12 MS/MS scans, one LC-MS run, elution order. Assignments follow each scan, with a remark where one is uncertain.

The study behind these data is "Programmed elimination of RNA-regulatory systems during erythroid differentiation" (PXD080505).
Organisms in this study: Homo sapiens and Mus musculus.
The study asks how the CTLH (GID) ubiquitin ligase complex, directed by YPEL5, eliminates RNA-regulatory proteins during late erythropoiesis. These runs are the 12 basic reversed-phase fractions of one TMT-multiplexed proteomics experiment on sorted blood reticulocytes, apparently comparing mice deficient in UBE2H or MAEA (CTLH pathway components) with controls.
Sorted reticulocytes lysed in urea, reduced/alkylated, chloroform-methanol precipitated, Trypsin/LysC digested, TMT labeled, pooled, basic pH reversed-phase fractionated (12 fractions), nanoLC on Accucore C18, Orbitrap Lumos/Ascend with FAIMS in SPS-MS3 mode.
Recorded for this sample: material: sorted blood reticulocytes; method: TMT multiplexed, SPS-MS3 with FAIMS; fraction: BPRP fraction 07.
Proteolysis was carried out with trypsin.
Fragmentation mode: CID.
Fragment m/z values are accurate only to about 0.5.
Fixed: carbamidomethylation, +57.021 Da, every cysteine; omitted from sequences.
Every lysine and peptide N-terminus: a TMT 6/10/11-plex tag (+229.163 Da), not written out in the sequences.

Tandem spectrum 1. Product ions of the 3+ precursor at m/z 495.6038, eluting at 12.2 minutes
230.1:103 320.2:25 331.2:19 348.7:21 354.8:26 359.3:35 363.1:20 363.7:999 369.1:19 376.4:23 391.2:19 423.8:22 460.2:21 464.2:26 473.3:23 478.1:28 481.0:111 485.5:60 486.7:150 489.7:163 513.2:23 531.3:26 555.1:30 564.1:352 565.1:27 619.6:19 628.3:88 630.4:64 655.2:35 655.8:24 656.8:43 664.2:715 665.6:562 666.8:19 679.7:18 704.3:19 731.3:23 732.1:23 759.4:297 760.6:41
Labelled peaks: -
Proposed sequence: no peptide assigned
Observed mass: 1483.790 Da

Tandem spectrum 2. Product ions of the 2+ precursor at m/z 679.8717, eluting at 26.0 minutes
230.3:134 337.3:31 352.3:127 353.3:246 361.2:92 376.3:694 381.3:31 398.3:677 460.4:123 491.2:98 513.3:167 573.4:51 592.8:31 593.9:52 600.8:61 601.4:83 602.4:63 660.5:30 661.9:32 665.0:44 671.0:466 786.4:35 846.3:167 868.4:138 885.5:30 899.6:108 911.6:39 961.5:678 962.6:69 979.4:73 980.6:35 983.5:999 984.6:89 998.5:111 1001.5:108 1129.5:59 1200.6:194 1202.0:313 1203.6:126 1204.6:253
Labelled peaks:
mz,ion
376.3,y1 +K
513.3,y2 +D(+21.98)
786.4,y5 +SGE
899.6,y6 +L
998.5,y7 +V
361.2,b1 +M
460.4,b2 +V
573.4,b3 +L
660.5,b4 +S
846.3,b6 +GE
983.5,b7 +D(+21.98)
671.0,parent-H2O++
984.6,b7 isotope
Proposed sequence: MVLSGEDK with a sodium ion in place of a proton (+21.982 Da) (unlocalised)
P(correct): 0.90
Observed mass: 1357.729 Da

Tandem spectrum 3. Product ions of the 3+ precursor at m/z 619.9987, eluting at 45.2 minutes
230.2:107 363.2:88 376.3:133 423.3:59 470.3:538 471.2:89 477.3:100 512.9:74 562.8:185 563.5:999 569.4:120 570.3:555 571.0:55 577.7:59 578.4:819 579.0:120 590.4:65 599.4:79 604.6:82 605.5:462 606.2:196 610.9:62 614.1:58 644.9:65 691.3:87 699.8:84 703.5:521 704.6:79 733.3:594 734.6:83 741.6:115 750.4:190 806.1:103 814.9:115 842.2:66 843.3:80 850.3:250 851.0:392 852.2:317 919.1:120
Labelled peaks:
mz,ion
376.3,y1 +K
477.3,y2 +T
590.4,y3 +L
703.5,y4 +L
470.3,y6++ +VD(+21.98)
563.5,y8++ +GE
699.8,y11++ +TGD
750.4,y12++ +T
733.3,b5
578.4,b9++
569.4,b9-H2O++
741.6,b12++ or y12-H2O++
614.1,parent-H2O+++
704.6,y4 isotope
Proposed sequence: ETTGDGEVDLLTK with a sodium ion in place of a proton (+21.982 Da) (unlocalised)
P(correct): 0.90
Observed mass: 1856.974 Da

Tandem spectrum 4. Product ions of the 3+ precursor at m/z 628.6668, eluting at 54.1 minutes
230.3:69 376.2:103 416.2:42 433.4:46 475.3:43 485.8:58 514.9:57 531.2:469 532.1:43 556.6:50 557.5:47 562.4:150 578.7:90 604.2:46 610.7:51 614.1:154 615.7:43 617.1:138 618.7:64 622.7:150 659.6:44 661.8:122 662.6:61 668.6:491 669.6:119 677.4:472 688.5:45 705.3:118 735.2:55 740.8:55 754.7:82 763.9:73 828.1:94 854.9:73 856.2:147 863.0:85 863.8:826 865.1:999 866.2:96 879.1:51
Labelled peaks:
mz,ion
376.2,y1 +K
475.3,y2 +V
562.4,y3 +S
556.6,y8++
677.4,y10++ +QN
416.2,b1 +W
531.2,b2 +D
661.8,b9++
705.3,b10++ +S
754.7,b11++ +V
668.6,y10-H2O++
622.7,parent-H2O+++
532.1,b2 isotope
Proposed sequence: WDQNPLTSESVK plus a sodium ion in place of a proton (+21.982 Da), site not determined
P(correct): 0.90
Observed mass: 1882.979 Da

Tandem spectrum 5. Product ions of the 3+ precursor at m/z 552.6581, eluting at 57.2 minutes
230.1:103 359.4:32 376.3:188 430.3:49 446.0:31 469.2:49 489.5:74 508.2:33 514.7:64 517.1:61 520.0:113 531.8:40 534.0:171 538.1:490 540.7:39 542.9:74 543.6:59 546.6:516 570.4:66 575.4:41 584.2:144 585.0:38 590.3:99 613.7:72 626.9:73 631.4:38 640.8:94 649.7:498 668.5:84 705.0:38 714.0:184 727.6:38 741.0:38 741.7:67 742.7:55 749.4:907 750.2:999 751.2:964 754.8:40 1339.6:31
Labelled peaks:
mz,ion
376.3,y1 +K
489.5,y2 +L
590.3,y3 +T
649.7,y10++
430.3,b2 +EA
543.6,b3 +L
534.0,b8++
584.2,b9++ +T
575.4,b9-H2O++
546.6,parent-H2O+++
Proposed sequence: EALITASETLK and a sodium ion in place of a proton (+21.982 Da), position not fixed by the fragments
P(correct): 0.90
Observed mass: 1654.952 Da

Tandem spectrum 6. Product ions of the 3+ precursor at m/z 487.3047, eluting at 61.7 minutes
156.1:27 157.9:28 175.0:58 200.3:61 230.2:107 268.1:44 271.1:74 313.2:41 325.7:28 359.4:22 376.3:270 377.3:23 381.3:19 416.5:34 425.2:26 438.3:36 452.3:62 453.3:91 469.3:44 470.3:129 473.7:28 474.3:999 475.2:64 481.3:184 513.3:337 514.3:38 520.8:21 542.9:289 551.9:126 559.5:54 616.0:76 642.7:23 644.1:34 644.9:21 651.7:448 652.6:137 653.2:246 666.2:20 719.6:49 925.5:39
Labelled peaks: -
Proposed sequence: unassigned
Observed mass: 1458.892 Da

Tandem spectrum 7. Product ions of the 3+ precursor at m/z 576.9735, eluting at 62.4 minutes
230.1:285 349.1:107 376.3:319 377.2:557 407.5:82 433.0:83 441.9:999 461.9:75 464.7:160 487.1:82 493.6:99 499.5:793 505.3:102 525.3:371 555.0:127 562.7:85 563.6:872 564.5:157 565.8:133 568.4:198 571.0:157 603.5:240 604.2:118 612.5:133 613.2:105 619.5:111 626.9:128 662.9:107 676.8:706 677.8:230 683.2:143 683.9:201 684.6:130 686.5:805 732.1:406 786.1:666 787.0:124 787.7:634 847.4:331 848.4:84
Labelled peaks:
mz,ion
376.3,y1 +K
505.3,y2 +E
441.9,y5++ +E(+21.98)IL
499.5,y6++ +D
563.6,y7++ +E
676.8,y9++ +PE
377.2,b1 +F
603.5,b3 +PE
847.4,b5 +ED
613.2,b8++ +E(+21.98)IL
619.5,y8-H2O++
349.1,a1
571.0,parent-H2O+++
848.4,b5 isotope
Proposed sequence: FPEEDEILEK with a sodium ion in place of a proton (+21.982 Da); the site is not settled
P(correct): 0.90
Observed mass: 1727.899 Da

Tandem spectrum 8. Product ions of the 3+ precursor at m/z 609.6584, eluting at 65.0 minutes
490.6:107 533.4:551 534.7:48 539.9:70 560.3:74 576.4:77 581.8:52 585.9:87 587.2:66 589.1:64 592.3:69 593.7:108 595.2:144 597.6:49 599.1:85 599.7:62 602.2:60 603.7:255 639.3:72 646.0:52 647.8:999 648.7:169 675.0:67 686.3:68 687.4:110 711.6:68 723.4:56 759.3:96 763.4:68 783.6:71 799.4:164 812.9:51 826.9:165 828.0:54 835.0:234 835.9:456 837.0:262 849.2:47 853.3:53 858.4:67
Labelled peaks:
mz,ion
533.4,y5
599.1,y11++
560.3,b4
759.3,b6 +AQ
858.4,b7 +V
647.8,b11++
826.9,b15++
603.7,parent-H2O+++
Proposed sequence: AMGAAQVVVTDLSASR, carrying a sodium ion in place of a proton (+21.982 Da) at an undetermined site
P(correct): 0.40
Observed mass: 1825.953 Da

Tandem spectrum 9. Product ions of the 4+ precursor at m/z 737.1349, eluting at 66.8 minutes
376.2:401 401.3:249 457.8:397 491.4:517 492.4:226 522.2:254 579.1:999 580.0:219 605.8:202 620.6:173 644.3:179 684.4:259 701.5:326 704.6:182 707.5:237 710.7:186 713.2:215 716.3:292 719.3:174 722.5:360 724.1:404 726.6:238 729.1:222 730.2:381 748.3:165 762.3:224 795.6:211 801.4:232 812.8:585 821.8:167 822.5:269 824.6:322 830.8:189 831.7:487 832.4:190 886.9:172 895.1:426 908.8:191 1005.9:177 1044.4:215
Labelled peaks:
mz,ion
376.2,y1 +K
491.4,y2 +D
620.6,y3 +E
707.5,y4 +S
822.5,y5 +D
895.1,y14++
801.4,b6
748.3,b12++
1005.9,b17++
492.4,y2 isotope
Proposed sequence: TQDGVALEIQPLNSQEGLDSEDK selected as M+1
P(correct): 0.90
Calculated monoisotopic mass: 2943.5079 Da
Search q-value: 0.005
Observed mass: 2944.510 Da (M+1 peak)
Residues the ladder does not order: T1-A6, L7-I9, Q10-L12, N13-G17

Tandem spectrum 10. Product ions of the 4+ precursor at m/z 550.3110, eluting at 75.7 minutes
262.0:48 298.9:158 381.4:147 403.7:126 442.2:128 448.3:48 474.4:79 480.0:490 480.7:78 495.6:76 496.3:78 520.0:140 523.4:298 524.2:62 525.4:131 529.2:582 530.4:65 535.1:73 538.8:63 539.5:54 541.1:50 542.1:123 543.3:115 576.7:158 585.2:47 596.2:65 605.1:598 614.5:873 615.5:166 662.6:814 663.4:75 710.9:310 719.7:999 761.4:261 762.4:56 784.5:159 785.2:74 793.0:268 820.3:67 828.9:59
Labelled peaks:
mz,ion
520.0,y7++
576.7,y8++ +L
605.1,y9++ +G
403.7,y9+++
662.6,y10++ +D
719.7,y11++ +N
480.0,y11+++
793.0,y12++ +F
529.2,y12+++
442.2,b2 +VI
614.5,b4 +TA
761.4,b5 +F
381.4,b5++
615.5,b4 isotope
762.4,b5 isotope
Proposed sequence: VITAFNDGLN(-17.03)HLDSLK
P(correct): 0.65
Observed mass: 2197.215 Da

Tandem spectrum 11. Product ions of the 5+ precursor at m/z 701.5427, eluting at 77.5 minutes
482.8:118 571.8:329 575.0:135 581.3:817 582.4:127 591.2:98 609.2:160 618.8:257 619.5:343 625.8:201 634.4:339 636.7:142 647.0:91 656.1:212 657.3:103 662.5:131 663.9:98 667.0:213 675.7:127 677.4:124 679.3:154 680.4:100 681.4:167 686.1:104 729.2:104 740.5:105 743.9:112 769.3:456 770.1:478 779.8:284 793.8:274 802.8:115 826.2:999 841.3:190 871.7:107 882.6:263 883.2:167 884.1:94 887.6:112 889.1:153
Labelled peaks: -
Proposed sequence: none found
Observed mass: 3502.677 Da

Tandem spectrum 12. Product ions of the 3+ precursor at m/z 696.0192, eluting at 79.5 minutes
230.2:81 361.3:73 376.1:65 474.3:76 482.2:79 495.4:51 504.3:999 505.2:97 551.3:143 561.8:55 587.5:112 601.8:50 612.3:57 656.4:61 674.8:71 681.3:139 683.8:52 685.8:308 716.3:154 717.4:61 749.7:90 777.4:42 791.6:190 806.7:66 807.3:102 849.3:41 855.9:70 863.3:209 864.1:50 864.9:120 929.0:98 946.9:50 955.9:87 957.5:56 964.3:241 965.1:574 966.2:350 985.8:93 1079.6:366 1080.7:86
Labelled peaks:
mz,ion
376.1,y1 +K
656.4,y3 +E(+21.98)E
504.3,y6++ +TSY
561.8,y7++ +D
612.3,y8++ +T
685.8,y9++ +F
807.3,y11++ +LE
361.3,b1 +M
474.3,b2 +L
587.5,b3 +L
716.3,b4 +E
964.3,b6 +FT
1079.6,b7 +D
791.6,b11++
855.9,b12++ +E
495.4,y6-H2O++
863.3,b5 or y12++
717.4,b4 isotope
1080.7,b7 isotope
Proposed sequence: MLLEFTDTSYEEK with a sodium ion in place of a proton (+21.982 Da); the site is not settled
P(correct): 0.90
Observed mass: 2085.036 Da